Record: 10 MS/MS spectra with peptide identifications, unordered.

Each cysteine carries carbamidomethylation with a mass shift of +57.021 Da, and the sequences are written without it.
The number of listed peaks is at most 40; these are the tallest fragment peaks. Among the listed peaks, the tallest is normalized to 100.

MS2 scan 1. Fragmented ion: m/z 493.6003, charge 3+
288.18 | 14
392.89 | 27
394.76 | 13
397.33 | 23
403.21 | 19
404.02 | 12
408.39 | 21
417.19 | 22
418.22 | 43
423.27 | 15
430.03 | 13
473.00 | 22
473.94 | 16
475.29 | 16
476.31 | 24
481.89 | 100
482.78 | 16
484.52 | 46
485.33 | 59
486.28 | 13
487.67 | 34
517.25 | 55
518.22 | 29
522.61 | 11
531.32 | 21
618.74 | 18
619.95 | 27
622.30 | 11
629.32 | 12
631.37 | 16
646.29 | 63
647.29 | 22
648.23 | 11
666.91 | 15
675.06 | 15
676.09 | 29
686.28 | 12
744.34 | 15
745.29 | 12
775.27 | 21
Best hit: KKGEEGGFEVSIAK
Confidence in the match: 0.99
Other contenders: n/a
Formula: C65H107N17O22
Protein: Pyridine nucleotide-disulphide oxidoreductase dimerisation domain-containing protein (KP509_32G036400, A0A8T2QT23)
Peak labels:
- 397.33: y(7)(2+)
- 418.22: y(4)
- 481.89: b(9)(2+)
- 487.67: p-H2O(3+)
- 517.25: y(5)
- 531.32: b(10)(2+)
- 629.32: b(6) or y(6)-NH3
- 631.37: b(12)(2+)
- 646.29: y(6)
- 647.29: y(6) isotope
- 666.91: b(13)(2+) or y(13)-H2O(2+)
- 676.09: y(13)(2+)
- 686.28: b(7)

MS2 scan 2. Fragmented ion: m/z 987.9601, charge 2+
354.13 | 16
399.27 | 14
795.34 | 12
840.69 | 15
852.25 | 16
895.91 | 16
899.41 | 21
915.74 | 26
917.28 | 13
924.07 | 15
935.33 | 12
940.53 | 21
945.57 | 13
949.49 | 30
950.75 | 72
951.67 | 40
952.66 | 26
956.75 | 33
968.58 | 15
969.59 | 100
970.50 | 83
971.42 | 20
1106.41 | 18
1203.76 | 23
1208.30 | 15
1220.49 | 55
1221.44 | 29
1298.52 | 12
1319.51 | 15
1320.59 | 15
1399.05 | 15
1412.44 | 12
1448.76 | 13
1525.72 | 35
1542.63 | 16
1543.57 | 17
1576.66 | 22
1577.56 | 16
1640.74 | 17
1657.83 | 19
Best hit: GANGVQEVNGNSTSNIDNGK
Confidence in the match: 0.90
Other contenders: n/a
Formula: C77H127N27O34
Protein: Aminotransferase class I/classII large domain-containing protein (KP509_02G073800, A0A8T2VFF9)
Peak labels:
- 399.27: b(5)
- 852.25: b(9)-NH3
- 924.07: y(18)(2+)
- 935.33: y(9)
- 1106.41: y(11)
- 1220.49: y(12)
- 1221.44: y(12) isotope
- 1298.52: b(14)-NH3
- 1319.51: y(13)
- 1320.59: y(13) isotope
- 1448.76: y(14)
- 1525.72: b(16)-NH3
- 1542.63: b(16)
- 1543.57: b(16) isotope
- 1576.66: y(15)
- 1577.56: y(15) isotope
- 1640.74: b(17)-NH3
- 1657.83: b(17)

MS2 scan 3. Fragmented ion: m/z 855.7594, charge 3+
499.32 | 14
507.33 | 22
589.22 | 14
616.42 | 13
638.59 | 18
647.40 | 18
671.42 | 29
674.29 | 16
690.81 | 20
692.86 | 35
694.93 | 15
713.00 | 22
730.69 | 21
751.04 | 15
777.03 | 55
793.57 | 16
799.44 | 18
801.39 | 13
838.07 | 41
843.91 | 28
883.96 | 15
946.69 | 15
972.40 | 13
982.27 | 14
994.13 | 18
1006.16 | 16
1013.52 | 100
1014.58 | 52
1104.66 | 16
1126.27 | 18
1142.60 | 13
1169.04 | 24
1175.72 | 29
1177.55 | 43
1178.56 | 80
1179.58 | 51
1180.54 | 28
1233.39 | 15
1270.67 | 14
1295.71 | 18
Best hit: VEEEALKPAQEAQEPLEETEPAK
Confidence in the match: 0.90
Other contenders: n/a
Formula: C110H177N27O43
Protein: Cytochrome c oxidase subunit 6b-1 (KP509_27G008400, A0A8T2RFJ3)
Peak labels:
- 507.33: y(9)(2+)
- 671.42: b(6) or y(12)(2+)
- 674.29: y(6)
- 777.03: b(14)(2+)
- 799.44: b(7)
- 883.96: y(16)(2+)
- 946.69: b(17)(2+)
- 1013.52: y(9)
- 1014.58: y(9) isotope
- 1104.66: y(20)(2+)
- 1126.27: b(20)(2+)
- 1142.60: y(10)
- 1169.04: y(21)(2+)
- 1270.67: y(11)
- 1295.71: b(12)

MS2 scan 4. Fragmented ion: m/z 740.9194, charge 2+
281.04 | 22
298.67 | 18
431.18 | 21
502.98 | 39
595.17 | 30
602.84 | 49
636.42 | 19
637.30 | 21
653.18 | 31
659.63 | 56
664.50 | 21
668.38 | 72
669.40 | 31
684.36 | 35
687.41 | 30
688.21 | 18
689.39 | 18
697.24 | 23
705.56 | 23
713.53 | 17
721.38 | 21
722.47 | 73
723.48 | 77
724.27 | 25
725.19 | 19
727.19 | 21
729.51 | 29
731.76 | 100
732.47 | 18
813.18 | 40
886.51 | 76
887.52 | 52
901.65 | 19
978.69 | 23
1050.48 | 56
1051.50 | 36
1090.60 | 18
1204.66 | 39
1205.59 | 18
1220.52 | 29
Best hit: LYGGGFFAPIGLLR
Confidence in the match: 0.90
Other contenders: n/a
Formula: C73H109N17O16
Protein: galactinol--sucrose galactosyltransferase (KP509_09G043500, A0A8T2U496)
Peak labels:
- 431.18: b(5)-NH3
- 595.17: b(6)
- 602.84: y(12)(2+)
- 668.38: y(6)
- 669.40: y(6) isotope
- 684.36: y(13)(2+)
- 721.38: y(7)-H2O
- 731.76: p-H2O(2+)
- 886.51: y(8)
- 887.52: y(8) isotope
- 1090.60: y(10)
- 1204.66: y(12)
- 1205.59: y(12) isotope

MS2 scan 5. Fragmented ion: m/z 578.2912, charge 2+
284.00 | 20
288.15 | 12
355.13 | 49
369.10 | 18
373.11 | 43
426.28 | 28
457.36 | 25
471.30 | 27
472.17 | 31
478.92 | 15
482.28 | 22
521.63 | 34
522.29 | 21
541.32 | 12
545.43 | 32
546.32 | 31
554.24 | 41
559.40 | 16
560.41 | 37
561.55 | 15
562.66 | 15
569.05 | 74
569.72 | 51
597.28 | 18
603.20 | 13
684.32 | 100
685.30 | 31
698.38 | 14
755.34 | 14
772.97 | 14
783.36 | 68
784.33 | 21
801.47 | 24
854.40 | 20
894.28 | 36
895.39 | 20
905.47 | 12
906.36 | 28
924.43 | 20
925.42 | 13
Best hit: [+42.0106]-ATSAVSDLHGR
Confidence in the match: 0.99
Other contenders: n/a
Formula: C47H78N16O18
Protein: Uncharacterized protein (KP509_13G070400, A0A8T2TJW9)
Peak labels:
- 284.00: b(3)-H2O
- 355.13: b(4)-H2O
- 369.10: y(3)
- 373.11: b(4)
- 471.30: y(9)(2+)
- 472.17: b(5)
- 482.28: y(4)
- 521.63: y(10)(2+)
- 541.32: b(6)-H2O
- 569.05: p-H2O(2+)
- 597.28: y(5)
- 684.32: y(6)
- 685.30: y(6) isotope
- 783.36: y(7)
- 784.33: y(7) isotope
- 854.40: y(8)
- 906.36: b(9)-H2O
- 924.43: b(9)
- 925.42: b(9) isotope

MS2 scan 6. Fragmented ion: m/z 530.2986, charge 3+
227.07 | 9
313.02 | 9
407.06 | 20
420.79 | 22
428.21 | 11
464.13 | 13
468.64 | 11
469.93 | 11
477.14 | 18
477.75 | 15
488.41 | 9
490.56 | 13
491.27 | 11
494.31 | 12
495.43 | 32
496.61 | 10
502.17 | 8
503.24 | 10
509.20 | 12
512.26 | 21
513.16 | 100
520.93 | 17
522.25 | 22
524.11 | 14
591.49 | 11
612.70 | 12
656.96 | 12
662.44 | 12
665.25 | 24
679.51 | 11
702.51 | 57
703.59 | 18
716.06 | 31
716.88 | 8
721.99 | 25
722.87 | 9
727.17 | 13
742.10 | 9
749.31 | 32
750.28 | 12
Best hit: ANPLAM[+15.9949]ILSAAM[+15.9949]LLK
Confidence in the match: 0.90
Other contenders: n/a
Formula: C70H125N17O20S2
Protein: 3-isopropylmalate dehydrogenase (KP509_37G068000, A0A8T2Q8P5)
Peak labels:
- 420.79: b(8)(2+)
- 464.13: b(9)(2+)
- 488.41: y(9)(2+)
- 503.24: y(4)-NH3
- 662.44: y(6)
- 665.25: b(13)(2+)
- 702.51: y(13)(2+)
- 721.99: b(14)(2+)
- 727.17: b(7)
- 749.31: y(7)
- 750.28: y(7) isotope

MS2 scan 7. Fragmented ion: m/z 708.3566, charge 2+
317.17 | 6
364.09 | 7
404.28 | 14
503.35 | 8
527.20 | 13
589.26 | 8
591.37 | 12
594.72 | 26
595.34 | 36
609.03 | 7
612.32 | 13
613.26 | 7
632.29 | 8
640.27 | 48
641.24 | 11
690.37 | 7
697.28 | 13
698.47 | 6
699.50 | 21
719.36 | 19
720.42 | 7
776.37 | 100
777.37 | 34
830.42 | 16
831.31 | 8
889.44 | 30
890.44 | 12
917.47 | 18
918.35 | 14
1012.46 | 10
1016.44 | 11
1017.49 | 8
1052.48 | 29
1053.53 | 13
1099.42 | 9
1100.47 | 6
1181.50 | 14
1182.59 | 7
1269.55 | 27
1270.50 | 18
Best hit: AYEYLGSEVSGIK
Confidence in the match: 0.99
Other contenders: n/a
Formula: C64H98N14O22
Protein: 5-methyltetrahydropteroyltriglutamate--homocysteine S-methyltransferase (KP509_12G086700, A0A8T2TNS2)
Peak labels:
- 317.17: y(3)
- 364.09: b(3)
- 404.28: y(4)
- 503.35: y(5)
- 527.20: b(4)
- 591.37: y(11)(2+)
- 612.32: a(5)
- 632.29: y(6)
- 640.27: b(5)
- 641.24: b(5) isotope
- 697.28: b(6)
- 698.47: b(6) isotope
- 699.50: p-H2O(2+)
- 719.36: y(7)
- 720.42: y(7) isotope
- 776.37: y(8)
- 777.37: y(8) isotope
- 889.44: y(9)
- 890.44: y(9) isotope
- 1012.46: b(9)
- 1052.48: y(10)
- 1053.53: y(10) isotope
- 1099.42: b(10)
- 1100.47: b(10) isotope
- 1181.50: y(11)
- 1182.59: y(11) isotope
- 1269.55: b(12)
- 1270.50: b(12) isotope

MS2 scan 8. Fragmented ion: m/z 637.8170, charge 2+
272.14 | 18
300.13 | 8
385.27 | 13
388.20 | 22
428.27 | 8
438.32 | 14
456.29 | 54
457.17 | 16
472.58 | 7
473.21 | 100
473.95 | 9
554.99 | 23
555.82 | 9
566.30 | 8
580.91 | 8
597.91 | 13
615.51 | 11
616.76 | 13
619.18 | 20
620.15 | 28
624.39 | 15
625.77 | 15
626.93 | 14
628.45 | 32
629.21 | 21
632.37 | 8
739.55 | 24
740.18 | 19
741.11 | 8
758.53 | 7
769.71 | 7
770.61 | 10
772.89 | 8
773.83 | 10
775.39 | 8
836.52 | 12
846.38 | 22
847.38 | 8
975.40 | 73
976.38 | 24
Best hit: WLEDVDAEAVK
Confidence in the match: 0.90
Other contenders: n/a
Formula: C57H87N13O20
Protein: Prolyl endopeptidase (KP509_24G026800, A0A8T2RTF1)
Peak labels:
- 272.14: a(2)
- 300.13: b(2)
- 428.27: y(4)-H2O
- 628.45: p-H2O(2+)
- 632.37: y(6)
- 740.18: b(6)-H2O
- 741.11: b(6)-H2O isotope
- 758.53: b(6)
- 846.38: y(8)
- 847.38: y(8) isotope
- 975.40: y(9)
- 976.38: y(9) isotope

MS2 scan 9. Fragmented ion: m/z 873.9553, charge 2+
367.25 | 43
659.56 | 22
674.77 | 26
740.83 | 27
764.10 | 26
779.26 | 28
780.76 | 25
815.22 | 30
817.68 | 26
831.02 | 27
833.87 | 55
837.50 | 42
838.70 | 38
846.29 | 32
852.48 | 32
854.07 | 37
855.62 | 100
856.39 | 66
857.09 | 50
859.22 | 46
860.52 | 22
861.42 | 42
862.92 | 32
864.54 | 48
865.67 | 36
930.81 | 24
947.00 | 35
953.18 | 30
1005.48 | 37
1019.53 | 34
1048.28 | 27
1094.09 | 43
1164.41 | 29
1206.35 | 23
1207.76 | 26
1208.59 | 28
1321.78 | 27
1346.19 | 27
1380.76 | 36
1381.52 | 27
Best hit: APGSLNSDGQNLLIYGK
Confidence in the match: 0.90
Other contenders: n/a
Formula: C76H123N21O26
Protein: magnesium chelatase (KP509_29G000200, A0A8T2R3X6)
Peak labels:
- 367.25: y(3)
- 864.54: p-H2O(2+)
- 1005.48: y(9)
- 1207.76: y(11)
- 1321.78: y(12)
- 1380.76: b(14)

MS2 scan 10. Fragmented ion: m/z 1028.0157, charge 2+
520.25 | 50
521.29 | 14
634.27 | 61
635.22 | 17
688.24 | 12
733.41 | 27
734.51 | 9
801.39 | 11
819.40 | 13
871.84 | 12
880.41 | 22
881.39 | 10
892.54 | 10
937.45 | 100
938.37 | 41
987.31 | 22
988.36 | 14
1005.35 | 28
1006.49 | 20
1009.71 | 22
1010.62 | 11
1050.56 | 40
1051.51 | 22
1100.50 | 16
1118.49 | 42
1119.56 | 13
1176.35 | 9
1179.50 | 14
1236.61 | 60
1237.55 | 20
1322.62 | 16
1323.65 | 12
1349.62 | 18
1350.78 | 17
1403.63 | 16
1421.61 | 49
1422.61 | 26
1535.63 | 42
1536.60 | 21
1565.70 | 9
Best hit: SALAM[+15.9949]SELGEIGFVNPTFR
Confidence in the match: 0.99
Other contenders: n/a
Formula: C91H143N23O29S
Protein: Uncharacterized protein (KP509_22G046700, A0A8T2S7F2)
Peak labels:
- 520.25: y(4)
- 521.29: y(4) isotope
- 634.27: y(5)
- 635.22: y(5) isotope
- 688.24: b(7)-H2O
- 733.41: y(6)
- 734.51: y(6) isotope
- 801.39: b(8)-H2O
- 819.40: b(8)
- 880.41: y(7)
- 881.39: y(7) isotope
- 892.54: y(16)(2+)
- 937.45: y(8)
- 938.37: y(8) isotope
- 987.31: b(10)-H2O
- 988.36: b(10)-H2O isotope
- 1005.35: b(10)
- 1006.49: b(10) isotope
- 1050.56: y(9)
- 1051.51: y(9) isotope
- 1100.50: b(11)-H2O
- 1118.49: b(11)
- 1119.56: b(11) isotope
- 1179.50: y(10)
- 1236.61: y(11)
- 1237.55: y(11) isotope
- 1322.62: b(13)
- 1323.65: b(13) isotope
- 1349.62: y(12)
- 1350.78: y(12) isotope
- 1403.63: b(14)-H2O
- 1421.61: b(14)
- 1422.61: b(14) isotope
- 1535.63: b(15)
- 1536.60: b(15) isotope
- 1565.70: y(14)

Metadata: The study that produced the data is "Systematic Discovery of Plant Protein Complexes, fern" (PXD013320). Organism: Ceratopteris richardii. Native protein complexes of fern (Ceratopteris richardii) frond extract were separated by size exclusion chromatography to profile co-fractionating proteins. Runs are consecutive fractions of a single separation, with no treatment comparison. Protein cleavage by trypsin. The instrument used was Orbitrap Fusion. MS2 resolution: low (0.5 m/z tolerance).